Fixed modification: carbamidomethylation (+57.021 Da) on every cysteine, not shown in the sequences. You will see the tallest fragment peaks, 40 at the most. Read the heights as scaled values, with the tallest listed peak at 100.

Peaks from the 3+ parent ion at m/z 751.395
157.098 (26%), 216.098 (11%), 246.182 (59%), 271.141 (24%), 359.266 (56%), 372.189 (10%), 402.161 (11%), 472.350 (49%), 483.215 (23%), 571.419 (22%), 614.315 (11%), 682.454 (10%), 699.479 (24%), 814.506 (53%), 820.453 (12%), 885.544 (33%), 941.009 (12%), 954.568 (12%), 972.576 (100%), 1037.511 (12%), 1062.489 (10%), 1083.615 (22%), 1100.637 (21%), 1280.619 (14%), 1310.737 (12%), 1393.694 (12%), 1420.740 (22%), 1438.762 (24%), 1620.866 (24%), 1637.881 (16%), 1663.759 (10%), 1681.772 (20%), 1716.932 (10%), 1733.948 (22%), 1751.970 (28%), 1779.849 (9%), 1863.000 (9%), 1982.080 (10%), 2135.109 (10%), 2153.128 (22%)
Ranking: no peptide assigned
Precursor neutral mass: 2251.163 Da

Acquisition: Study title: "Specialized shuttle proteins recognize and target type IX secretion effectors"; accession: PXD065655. The sample was prepared from Flavobacterium johnsoniae. Sample details: strain: CJ1827 (streptomycin-resistant derivative of ATCC 17061); material: cell lysate; medium: Casitone Yeast Extract (CYE); extract: anti-GFP co-immunoprecipitation after DSSO cross-linking. Proteins were proteolysed with trypsin. Acquired on Q Exactive Plus. Peaks come from MaxQuant's processed lists, in which most multiply charged fragments are given as 1+.